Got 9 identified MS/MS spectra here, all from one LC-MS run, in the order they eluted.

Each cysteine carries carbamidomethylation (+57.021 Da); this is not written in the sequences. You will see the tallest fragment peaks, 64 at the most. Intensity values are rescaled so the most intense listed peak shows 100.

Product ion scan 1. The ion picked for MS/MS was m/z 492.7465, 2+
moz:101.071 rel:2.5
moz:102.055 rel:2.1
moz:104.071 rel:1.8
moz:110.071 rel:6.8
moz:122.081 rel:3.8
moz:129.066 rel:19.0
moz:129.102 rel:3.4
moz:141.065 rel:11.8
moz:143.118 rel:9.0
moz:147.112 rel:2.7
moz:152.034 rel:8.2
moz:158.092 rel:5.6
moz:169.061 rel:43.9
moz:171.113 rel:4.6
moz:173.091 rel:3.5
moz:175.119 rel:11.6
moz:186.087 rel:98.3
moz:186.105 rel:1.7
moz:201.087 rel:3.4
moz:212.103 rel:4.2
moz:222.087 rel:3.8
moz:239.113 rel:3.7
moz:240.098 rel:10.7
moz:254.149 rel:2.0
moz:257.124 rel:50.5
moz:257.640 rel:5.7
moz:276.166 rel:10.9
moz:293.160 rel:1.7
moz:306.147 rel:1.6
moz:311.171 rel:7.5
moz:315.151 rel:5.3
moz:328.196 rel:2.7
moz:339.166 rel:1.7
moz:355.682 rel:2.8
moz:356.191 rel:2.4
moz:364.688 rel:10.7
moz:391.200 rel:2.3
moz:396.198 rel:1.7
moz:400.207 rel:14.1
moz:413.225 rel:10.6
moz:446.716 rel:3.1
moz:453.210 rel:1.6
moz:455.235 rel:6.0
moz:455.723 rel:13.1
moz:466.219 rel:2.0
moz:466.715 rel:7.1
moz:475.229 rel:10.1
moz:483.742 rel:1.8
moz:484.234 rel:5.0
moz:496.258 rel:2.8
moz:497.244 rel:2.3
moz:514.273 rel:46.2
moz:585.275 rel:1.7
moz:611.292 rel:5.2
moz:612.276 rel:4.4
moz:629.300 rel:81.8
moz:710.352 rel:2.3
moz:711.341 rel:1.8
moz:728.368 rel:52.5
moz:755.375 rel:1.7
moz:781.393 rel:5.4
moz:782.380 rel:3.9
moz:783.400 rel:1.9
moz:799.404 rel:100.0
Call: GQAVDTHTR, very strong, 99%
Precursor error: -0.0 ppm | Bond coverage: 7 of 8 | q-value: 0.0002
Peak identities: 101.071 is Imm-Q | 110.071 is Imm-H | 143.118 is int AV-CO | 158.092 is a2+ | 169.061 is b2-NH3+ | 171.113 is int AV | 175.119 is y1+ | 186.087 is b2+ | 239.113 is b3-H2O+ | 240.098 is b3-NH3+ | 257.124 is b3+ | 257.640 is y4++ | 276.166 is y2+ | 306.147 is y5-H2O++ | 315.151 is y5++ | 328.196 is a4+ | 339.166 is b4-NH3+ | 355.682 is y6-H2O++ | 356.191 is b4+ | 364.688 is y6++ | 391.200 is y7-H2O++ | 396.198 is y3-NH3+ | 400.207 is y7++ | 413.225 is y3+ | 453.210 is b5-H2O+ | 455.235 is y8-H2O++ | 455.723 is y8-NH3++ | 483.742 is precursor-H2O++ | 484.234 is precursor-NH3++ | 496.258 is y4-H2O+ | 497.244 is y4-NH3+ | 514.273 is y4+ | 611.292 is y5-H2O+ | 612.276 is y5-NH3+ | 629.300 is y5+ | 710.352 is y6-H2O+ | 711.341 is y6-NH3+ | 728.368 is y6+ | 781.393 is y7-H2O+ | 782.380 is y7-NH3+ | 799.404 is y7+

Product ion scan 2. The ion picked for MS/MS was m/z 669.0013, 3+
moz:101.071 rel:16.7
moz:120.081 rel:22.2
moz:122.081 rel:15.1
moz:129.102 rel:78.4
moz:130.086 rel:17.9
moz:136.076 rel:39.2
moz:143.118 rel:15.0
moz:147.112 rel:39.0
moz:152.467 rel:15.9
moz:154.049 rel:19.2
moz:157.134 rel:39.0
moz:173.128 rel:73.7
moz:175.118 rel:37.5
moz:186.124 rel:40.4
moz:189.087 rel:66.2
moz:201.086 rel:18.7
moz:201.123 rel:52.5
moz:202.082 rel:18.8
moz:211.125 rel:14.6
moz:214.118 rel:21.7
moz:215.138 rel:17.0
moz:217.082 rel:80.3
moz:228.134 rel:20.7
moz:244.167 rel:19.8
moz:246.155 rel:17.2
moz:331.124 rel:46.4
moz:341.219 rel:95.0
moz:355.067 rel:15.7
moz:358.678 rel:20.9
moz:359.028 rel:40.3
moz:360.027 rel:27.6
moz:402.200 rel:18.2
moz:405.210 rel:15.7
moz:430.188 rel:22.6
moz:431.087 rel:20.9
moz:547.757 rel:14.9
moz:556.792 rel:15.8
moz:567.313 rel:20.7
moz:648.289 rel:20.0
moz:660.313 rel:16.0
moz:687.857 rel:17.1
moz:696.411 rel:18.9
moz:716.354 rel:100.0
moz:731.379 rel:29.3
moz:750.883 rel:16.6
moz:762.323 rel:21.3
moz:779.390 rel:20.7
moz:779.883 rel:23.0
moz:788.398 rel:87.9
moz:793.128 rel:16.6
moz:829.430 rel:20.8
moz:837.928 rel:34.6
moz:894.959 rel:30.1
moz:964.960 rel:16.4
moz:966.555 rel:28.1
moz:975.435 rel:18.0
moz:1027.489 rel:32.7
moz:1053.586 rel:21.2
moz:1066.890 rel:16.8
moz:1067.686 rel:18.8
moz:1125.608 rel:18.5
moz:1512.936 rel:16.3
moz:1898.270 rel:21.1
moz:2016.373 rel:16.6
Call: SENVNSSYASASLKPEPPK, very strong, 99%
Precursor error: +1.0 ppm | Bond coverage: 11 of 18 | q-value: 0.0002 | Taxon: Marchantia polymorpha
Peak identities: 129.102 is y1-H2O+ | 130.086 is y1-NH3+ | 136.076 is Imm-Y | 147.112 is y1+ | 173.128 is int SL-CO | 186.124 is int NV-CO | 189.087 is a2+ | 201.123 is int SL | 202.082 is int NS | 214.118 is int NV | 217.082 is b2+ | 244.167 is y2+ | 331.124 is b3+ | 341.219 is y3+ | 430.188 is b4+ | 567.313 is y5+ | 687.857 is y13++ | 731.379 is y14++ | 779.390 is y15-H2O++ | 779.883 is y15-NH3++ | 788.398 is y15++ | 829.430 is y16-NH3++ | 837.928 is y16++ | 894.959 is y17++ | 966.555 is y9+ | 1053.586 is y10+

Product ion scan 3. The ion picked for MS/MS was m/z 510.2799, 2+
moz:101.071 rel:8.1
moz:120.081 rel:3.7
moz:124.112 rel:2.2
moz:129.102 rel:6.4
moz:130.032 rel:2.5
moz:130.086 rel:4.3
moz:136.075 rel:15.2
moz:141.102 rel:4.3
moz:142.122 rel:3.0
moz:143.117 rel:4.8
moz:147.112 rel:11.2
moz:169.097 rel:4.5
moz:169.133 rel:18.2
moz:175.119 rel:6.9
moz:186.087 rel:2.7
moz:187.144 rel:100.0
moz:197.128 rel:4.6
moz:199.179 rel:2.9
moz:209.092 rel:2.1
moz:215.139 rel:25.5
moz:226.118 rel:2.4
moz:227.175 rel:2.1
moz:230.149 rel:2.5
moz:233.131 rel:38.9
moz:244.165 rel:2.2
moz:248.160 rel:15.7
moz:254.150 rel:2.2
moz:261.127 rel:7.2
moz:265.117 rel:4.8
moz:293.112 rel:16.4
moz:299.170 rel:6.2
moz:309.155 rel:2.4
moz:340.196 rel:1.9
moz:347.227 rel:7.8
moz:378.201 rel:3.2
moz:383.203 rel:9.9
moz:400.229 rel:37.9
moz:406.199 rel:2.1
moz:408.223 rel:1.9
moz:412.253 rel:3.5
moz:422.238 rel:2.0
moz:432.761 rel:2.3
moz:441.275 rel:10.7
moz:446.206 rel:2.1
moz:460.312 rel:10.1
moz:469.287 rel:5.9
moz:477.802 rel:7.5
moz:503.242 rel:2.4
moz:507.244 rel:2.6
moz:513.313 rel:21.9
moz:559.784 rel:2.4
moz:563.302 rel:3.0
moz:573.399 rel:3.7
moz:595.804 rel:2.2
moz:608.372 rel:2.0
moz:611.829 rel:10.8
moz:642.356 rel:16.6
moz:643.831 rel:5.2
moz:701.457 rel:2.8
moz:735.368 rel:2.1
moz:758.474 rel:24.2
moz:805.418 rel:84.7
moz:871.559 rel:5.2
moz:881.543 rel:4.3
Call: TIYEIPGAR, very strong, 99%
Precursor error: +0.5 ppm | Bond coverage: 5 of 8 | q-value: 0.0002 | Taxon: Marchantia polymorpha
Peak identities: 136.075 is Imm-Y | 175.119 is y1+ | 187.144 is a2+ | 197.128 is b2-H2O+ | 215.139 is b2+ | 226.118 is int PGA | 265.117 is int YE-CO | 293.112 is int YE | 378.201 is b3+ | 383.203 is y4-NH3+ | 400.229 is y4+ | 406.199 is int IYE | 507.244 is b4+ | 513.313 is y5+ | 642.356 is y6+ | 805.418 is y7+
Apparently also in the isolation window: M[Oxidation]LGQILVTK, 2+, precursor 509.80. Ions: 147.112 is y1+ | 248.160 is y2+ | 261.127 is b2+ | 347.227 is y3+ | 446.206 is b4+ | 460.312 is y4+ | 573.399 is y5+ | 701.457 is y6+ | 758.474 is y7+ | 871.559 is y8+

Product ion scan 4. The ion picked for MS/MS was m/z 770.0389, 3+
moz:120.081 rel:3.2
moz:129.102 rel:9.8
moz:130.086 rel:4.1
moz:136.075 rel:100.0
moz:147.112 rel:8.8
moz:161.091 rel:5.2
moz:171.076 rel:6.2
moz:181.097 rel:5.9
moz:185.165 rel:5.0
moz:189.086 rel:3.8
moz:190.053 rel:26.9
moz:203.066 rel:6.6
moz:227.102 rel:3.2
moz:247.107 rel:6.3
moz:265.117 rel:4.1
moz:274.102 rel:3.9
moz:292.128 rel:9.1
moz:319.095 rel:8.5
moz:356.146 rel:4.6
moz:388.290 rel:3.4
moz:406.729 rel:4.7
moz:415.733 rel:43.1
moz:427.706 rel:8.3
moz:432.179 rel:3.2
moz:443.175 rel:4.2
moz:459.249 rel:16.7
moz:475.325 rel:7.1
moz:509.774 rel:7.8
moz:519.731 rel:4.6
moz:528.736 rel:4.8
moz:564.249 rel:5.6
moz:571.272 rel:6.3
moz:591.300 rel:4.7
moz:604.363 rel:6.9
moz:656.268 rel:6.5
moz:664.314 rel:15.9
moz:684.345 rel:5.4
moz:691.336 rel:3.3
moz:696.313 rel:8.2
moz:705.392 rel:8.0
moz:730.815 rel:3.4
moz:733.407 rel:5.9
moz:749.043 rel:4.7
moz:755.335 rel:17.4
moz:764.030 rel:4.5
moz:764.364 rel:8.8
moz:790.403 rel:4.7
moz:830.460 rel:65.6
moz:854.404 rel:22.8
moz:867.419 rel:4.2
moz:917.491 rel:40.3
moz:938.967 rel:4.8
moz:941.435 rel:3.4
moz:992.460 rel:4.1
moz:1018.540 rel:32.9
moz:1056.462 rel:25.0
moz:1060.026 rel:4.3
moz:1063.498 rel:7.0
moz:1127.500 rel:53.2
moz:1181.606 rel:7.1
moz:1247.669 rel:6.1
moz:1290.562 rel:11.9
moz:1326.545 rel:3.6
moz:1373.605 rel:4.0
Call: [Acetyl]-M[Oxidation]ELSHVVSDAYTSPEESKLK, very strong, 99%
Precursor error: +0.4 ppm | Bond coverage: 17 of 19 | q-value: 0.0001
Peak identities: 129.102 is y1-H2O+ | 130.086 is y1-NH3+ | 136.075 is Imm-Y | 147.112 is y1+ | 161.091 is int TS-CO | 171.076 is int TS-H2O | 189.086 is int TS | 190.053 is b1+ | 203.066 is int SD | 227.102 is int PE | 247.107 is int YT-H2O | 265.117 is int YT | 274.102 is int SDA | 319.095 is b2+ | 356.146 is int PEE | 388.290 is y3+ | 406.729 is y7-H2O++ | 415.733 is y7++ | 427.706 is b7++ | 432.179 is b3+ | 443.175 is int SPEE | 459.249 is y8++ | 475.325 is y4+ | 509.774 is y9++ | 519.731 is b9-H2O++ | 528.736 is b9++ | 564.249 is b10++ | 571.272 is int PEESK | 591.300 is y10++ | 604.363 is y5+ | 656.268 is b5+ | 691.336 is b6-CH4SO+ | 696.313 is b12++ | 730.815 is b13-H2O++ | 733.407 is y6+ | 755.335 is b6+ | 764.030 is precursor-H2O+++ | 764.364 is precursor-NH3+++ | 790.403 is b7-CH4SO+ | 830.460 is y7+ | 854.404 is b7+ | 917.491 is y8+ | 938.967 is y17++ | 941.435 is b8+ | 992.460 is b9-CH4SO+ | 1018.540 is y9+ | 1056.462 is b9+ | 1060.026 is y19++ | 1063.498 is b10-CH4SO+ | 1127.500 is b10+ | 1181.606 is y10+ | 1290.562 is b11+ | 1373.605 is b12-H2O+

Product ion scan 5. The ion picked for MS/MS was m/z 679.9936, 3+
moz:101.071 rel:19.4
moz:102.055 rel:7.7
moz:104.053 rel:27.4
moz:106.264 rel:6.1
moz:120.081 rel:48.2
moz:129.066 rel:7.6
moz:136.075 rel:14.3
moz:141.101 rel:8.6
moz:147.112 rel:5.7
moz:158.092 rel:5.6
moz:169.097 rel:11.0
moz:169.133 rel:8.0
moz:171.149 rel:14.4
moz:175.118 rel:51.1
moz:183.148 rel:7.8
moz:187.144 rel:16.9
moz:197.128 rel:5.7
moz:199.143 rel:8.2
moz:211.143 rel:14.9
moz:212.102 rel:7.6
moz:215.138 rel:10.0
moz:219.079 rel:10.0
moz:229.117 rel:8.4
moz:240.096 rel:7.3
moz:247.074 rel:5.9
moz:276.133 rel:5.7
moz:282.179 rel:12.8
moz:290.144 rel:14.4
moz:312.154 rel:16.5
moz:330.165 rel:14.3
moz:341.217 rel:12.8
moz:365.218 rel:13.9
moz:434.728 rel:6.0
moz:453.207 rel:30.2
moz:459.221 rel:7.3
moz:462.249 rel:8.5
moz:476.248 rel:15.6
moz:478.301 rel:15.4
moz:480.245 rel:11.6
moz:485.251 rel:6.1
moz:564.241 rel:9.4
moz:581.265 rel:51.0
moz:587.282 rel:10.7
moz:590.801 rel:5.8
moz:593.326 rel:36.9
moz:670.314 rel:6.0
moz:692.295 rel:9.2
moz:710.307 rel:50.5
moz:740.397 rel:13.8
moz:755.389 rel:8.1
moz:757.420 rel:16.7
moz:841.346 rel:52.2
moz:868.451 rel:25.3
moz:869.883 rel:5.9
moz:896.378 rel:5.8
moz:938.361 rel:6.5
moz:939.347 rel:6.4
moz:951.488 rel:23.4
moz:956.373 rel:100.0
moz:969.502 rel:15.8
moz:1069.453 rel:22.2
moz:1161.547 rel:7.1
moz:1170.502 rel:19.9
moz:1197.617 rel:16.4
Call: LPAPVDFQTLDMEQYDR, very strong, 98%
Precursor error: +3.7 ppm | Bond coverage: 14 of 16 | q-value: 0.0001 | Taxon: Marchantia polymorpha
Peak identities: 101.071 is Imm-Q | 102.055 is Imm-E | 104.053 is Imm-M | 120.081 is Imm-F | 136.075 is Imm-Y | 141.101 is int PA-CO | 158.092 is y1-NH3+ | 169.097 is int PA | 169.133 is int PV-CO | 175.118 is y1+ | 183.148 is a2+ | 187.144 is int TL-CO | 197.128 is int PV | 211.143 is b2+ | 215.138 is int TL | 219.079 is int DM-CO | 229.117 is int LD | 247.074 is int DM | 276.133 is int FQ | 282.179 is b3+ | 290.144 is y2+ | 312.154 is int PVD | 330.165 is int TLD | 365.218 is int PAPV | 453.207 is y3+ | 459.221 is int PVDF | 478.301 is b5+ | 480.245 is int PAPVD | 564.241 is y4-NH3+ | 581.265 is y4+ | 587.282 is int PVDFQ | 593.326 is b6+ | 692.295 is y5-H2O+ | 710.307 is y5+ | 740.397 is b7+ | 841.346 is y6+ | 868.451 is b8+ | 869.883 is y14-H2O++ | 938.361 is y7-H2O+ | 939.347 is y7-NH3+ | 951.488 is b9-H2O+ | 956.373 is y7+ | 969.502 is b9+ | 1069.453 is y8+ | 1170.502 is y9+ | 1197.617 is b11+

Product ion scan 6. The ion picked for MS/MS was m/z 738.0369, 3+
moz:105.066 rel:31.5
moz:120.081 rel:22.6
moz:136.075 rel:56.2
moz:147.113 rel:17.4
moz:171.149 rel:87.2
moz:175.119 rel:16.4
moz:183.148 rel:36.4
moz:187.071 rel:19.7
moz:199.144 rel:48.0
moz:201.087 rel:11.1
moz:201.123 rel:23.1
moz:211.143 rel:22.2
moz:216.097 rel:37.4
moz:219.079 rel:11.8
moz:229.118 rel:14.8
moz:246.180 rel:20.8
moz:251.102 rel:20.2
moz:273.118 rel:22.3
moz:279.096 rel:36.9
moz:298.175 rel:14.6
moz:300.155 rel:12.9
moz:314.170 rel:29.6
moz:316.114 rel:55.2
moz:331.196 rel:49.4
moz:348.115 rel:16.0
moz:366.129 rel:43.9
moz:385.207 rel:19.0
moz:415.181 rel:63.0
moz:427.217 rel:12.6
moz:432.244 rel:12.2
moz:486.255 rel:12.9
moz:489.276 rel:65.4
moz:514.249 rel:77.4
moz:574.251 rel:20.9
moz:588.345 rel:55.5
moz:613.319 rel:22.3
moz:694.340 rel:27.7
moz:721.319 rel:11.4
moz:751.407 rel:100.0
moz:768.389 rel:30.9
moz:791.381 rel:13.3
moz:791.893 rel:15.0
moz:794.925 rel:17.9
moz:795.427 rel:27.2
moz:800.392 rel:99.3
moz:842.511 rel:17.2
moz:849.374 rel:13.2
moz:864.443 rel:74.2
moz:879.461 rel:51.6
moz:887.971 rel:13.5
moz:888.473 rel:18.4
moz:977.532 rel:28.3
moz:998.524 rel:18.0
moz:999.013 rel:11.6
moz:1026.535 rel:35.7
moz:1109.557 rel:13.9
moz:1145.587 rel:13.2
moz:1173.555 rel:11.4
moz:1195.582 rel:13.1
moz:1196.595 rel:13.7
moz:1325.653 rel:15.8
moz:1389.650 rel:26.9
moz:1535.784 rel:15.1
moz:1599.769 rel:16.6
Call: VVDAEVPLSEM[Oxidation]FQYVSNLR, very strong, 99%
Precursor error: +0.3 ppm | Bond coverage: 12 of 18 | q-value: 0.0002 | Taxon: Marchantia polymorpha
Peak identities: 120.081 is Imm-F | 136.075 is Imm-Y | 171.149 is a2+ | 175.119 is y1+ | 183.148 is int PL-CO | 187.071 is int DA | 199.144 is b2+ | 201.087 is int AE | 201.123 is int LS | 211.143 is int PL | 229.118 is int EV | 298.175 is int PLS | 300.155 is int AEV | 314.170 is b3+ | 316.114 is int DAE | 385.207 is b4+ | 415.181 is int VDAE | 427.217 is int PLSE | 486.255 is a5+ | 489.276 is y4+ | 514.249 is b5+ | 574.251 is int PLSEM[Oxidation] | 588.345 is y5+ | 613.319 is b6+ | 721.319 is int PLSEM[Oxidation]F | 751.407 is y6+ | 768.389 is y13-CH4SO++ | 791.381 is y13-H2O++ | 800.392 is y13++ | 879.461 is y7+ | 1026.535 is y8+ | 1325.653 is y11-CH4SO+ | 1389.650 is y11+ | 1535.784 is y13-CH4SO+ | 1599.769 is y13+
Apparently also in the isolation window: YDSMLGIFDADVK, 2+, precursor 737.35. Ions: 147.113 is y1+ | 246.180 is y2+ | 279.096 is b2+ | 366.129 is b3+ | 432.244 is y4+ | 694.340 is y6+ | 864.443 is y8+ | 977.532 is y9+

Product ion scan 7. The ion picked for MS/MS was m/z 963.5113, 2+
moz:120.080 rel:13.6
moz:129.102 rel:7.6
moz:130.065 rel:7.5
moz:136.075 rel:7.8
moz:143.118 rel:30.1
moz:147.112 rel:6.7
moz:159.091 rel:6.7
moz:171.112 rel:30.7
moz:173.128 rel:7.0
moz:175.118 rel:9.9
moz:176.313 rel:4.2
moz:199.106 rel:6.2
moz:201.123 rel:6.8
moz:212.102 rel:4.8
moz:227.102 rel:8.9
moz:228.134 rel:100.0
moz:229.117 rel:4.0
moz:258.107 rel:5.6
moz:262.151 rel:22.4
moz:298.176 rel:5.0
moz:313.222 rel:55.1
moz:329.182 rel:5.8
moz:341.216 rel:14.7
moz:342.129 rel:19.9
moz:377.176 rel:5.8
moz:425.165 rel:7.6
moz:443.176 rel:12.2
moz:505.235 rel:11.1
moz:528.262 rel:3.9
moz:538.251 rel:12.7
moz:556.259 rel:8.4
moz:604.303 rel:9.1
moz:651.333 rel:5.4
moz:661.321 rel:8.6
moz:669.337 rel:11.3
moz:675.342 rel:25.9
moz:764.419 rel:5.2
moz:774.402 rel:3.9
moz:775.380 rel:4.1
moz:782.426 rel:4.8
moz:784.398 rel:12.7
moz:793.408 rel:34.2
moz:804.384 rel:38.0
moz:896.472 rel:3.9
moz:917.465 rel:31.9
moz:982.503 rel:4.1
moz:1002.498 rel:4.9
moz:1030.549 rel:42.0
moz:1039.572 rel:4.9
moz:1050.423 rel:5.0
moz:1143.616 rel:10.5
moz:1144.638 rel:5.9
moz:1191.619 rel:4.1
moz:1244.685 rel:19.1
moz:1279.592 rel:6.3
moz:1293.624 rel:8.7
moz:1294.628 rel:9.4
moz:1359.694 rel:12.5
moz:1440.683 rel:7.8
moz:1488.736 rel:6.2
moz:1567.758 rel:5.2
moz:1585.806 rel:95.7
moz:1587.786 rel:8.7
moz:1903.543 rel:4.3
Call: AVGLPEDTILLEAVQDSR, very strong, 99%
Precursor error: -1.3 ppm | Bond coverage: 15 of 17 | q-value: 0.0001 | Taxon: Marchantia polymorpha
Peak identities: 143.118 is a2+ | 171.112 is b2+ | 175.118 is y1+ | 199.106 is int PE-CO | 227.102 is int PE | 228.134 is b3+ | 262.151 is y2+ | 313.222 is a4+ | 341.216 is b4+ | 342.129 is int PED | 377.176 is y3+ | 443.176 is int PEDT | 505.235 is y4+ | 556.259 is int PEDTI | 604.303 is y5+ | 675.342 is y6+ | 784.398 is y14-H2O++ | 793.408 is y14++ | 804.384 is y7+ | 896.472 is b9+ | 917.465 is y8+ | 1030.549 is y9+ | 1244.685 is y11+ | 1359.694 is y12+ | 1488.736 is y13+ | 1585.806 is y14+

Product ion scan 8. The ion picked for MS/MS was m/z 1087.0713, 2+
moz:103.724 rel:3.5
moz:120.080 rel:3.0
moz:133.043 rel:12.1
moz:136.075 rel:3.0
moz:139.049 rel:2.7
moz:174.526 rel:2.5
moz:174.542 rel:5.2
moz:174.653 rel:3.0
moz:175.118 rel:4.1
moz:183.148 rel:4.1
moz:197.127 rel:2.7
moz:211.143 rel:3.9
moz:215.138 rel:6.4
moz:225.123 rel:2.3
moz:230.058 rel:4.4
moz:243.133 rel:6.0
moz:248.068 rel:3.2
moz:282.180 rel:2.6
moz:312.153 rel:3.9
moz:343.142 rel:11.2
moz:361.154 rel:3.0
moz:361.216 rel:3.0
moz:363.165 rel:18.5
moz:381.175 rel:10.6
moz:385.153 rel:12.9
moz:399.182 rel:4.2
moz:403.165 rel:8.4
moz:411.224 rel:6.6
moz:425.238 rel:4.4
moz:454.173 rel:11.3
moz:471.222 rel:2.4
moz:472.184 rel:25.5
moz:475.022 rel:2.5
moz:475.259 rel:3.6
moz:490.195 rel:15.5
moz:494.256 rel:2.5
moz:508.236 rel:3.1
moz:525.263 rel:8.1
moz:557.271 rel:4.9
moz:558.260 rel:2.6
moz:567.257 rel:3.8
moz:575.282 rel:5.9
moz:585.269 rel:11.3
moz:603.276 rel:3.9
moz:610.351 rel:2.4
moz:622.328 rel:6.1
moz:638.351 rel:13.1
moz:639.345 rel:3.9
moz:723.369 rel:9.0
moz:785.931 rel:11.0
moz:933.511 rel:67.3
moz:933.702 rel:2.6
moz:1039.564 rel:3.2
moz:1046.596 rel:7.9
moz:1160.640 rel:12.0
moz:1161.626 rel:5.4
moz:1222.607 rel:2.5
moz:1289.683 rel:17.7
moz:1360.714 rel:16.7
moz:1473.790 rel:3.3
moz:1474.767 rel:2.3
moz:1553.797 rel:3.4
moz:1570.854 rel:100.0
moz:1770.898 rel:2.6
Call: EICSLPLAENIPITFNSVR, very strong, 99%
Precursor error: +1.5 ppm | Bond coverage: 15 of 18 | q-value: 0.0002
Peak identities: 120.080 is Imm-F | 133.043 is Imm-C(cam) | 175.118 is y1+ | 183.148 is int LP-CO | 211.143 is int LP | 215.138 is a2+ | 225.123 is b2-H2O+ | 230.058 is int CS-H2O | 243.133 is b2+ | 248.068 is int CS | 282.180 is int PLA | 343.142 is int ICS-H2O | 361.154 is int ICS | 361.216 is y3+ | 363.165 is int TFN | 385.153 is b3-H2O+ | 403.165 is b3+ | 411.224 is int PLAE | 472.184 is b4-H2O+ | 475.259 is y4+ | 490.195 is b4+ | 525.263 is int PLAEN | 575.282 is a5+ | 585.269 is b5-H2O+ | 603.276 is b5+ | 622.328 is y5+ | 638.351 is int PLAENI | 723.369 is y6+ | 785.931 is y14++ | 933.511 is y8+ | 1046.596 is y9+ | 1160.640 is y10+ | 1222.607 is b11-H2O+ | 1289.683 is y11+ | 1360.714 is y12+ | 1473.790 is y13+ | 1570.854 is y14+

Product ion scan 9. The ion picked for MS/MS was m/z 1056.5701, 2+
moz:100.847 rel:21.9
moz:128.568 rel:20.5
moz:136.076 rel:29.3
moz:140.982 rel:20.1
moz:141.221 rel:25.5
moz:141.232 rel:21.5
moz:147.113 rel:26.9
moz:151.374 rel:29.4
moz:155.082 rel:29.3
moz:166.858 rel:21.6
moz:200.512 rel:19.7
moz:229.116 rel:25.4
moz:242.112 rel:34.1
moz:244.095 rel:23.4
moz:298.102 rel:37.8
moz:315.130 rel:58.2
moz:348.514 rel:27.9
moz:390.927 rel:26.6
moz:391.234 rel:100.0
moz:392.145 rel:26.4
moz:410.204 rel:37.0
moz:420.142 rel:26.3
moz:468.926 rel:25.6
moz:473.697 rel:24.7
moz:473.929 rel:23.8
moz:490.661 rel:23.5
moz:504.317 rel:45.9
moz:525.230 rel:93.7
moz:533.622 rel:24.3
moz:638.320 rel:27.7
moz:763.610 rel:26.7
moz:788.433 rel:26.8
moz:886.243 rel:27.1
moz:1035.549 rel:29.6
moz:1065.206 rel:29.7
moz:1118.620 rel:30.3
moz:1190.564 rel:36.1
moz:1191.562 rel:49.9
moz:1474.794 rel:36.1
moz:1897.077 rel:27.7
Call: [Gln->pyro-Glu]-QVAQDIQDLDSSLLVLPFK, strong, 90%
Precursor error: +5.0 ppm | Bond coverage: 6 of 18 | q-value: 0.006 | Taxon: Marchantia polymorpha
Peak identities: 147.113 is y1+ | 315.130 is int AQD | 391.234 is y3+ | 410.204 is b4+ | 504.317 is y4+ | 525.230 is b5+ | 638.320 is b6+

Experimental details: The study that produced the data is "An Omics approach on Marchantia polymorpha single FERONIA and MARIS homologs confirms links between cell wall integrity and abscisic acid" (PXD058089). Species sampled: Marchantia polymorpha. Sample details: run type: fraction series; material: thallus with rhizoids; pooled conditions: Tak-1, Tak-2, Mpfer-1, Mpmri-1; extract: strong cation exchange fractionation; fraction: SCX fraction 6. Enzyme used for proteolysis: trypsin. Run on Q Exactive Plus, fragmented with HCD.